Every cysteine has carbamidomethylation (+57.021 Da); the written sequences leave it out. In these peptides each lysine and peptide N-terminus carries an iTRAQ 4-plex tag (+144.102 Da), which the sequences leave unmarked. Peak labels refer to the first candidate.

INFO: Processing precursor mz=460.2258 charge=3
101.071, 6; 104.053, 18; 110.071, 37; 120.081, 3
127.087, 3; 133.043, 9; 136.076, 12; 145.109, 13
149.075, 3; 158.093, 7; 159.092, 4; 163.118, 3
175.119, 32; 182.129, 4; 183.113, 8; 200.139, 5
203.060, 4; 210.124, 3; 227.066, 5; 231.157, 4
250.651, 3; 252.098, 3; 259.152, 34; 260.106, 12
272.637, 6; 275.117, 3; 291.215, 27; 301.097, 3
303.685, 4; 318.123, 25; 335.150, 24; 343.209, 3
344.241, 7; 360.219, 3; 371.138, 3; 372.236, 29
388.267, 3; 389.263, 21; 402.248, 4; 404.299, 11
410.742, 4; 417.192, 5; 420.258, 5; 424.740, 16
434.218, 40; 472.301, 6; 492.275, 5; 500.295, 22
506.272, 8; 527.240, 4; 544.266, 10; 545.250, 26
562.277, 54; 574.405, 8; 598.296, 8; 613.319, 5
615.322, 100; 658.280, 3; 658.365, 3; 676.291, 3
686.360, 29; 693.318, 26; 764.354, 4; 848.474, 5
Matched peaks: 175.12 y1 +R, 335.15 y2 +C, 434.22 y3 +V, 562.28 y4 +Q, 693.32 y5 +M, 764.35 y6 +A, 259.15 b1 +N, 372.24 b2 +L, 500.30 b3 +Q, 615.32 b4 +D, 686.36 b5 +A, 158.09 y1-NH3, 318.12 y2-NH3, 417.19 y3-NH3, 544.27 y4-H2O, 545.25 y4-NH3, 676.29 y5-NH3, 598.30 b4-NH3, 231.16 a1, 344.24 a2, 472.30 a3, 658.37 a5, 260.11 internal MQ, 101.07 immonium Q, 104.05 immonium M, 133.04 immonium C(cam), 145.11 cleaved tag
Candidate: NLQDAMQVCR (confidence 99%)
Modifications: only the fixed ones; Calculated monoisotopic mass: 1377.6615 Da; Matched intensity: 69%; Backbone bonds with an ion: 9 of 9; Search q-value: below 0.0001; Source protein: T-complex protein 1 subunit gamma (Cct3, P80318); Position in protein: 390-399; Neutral mass: 1377.656 Da; Residues the ladder does not order: none

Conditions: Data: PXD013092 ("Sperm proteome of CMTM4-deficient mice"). Species: Mus musculus. Conditions of this sample: material: sperm; itraq mix: Cmtm4 knockout and wild type. Proteolysis was carried out with trypsin. Which instrument? Q Exactive.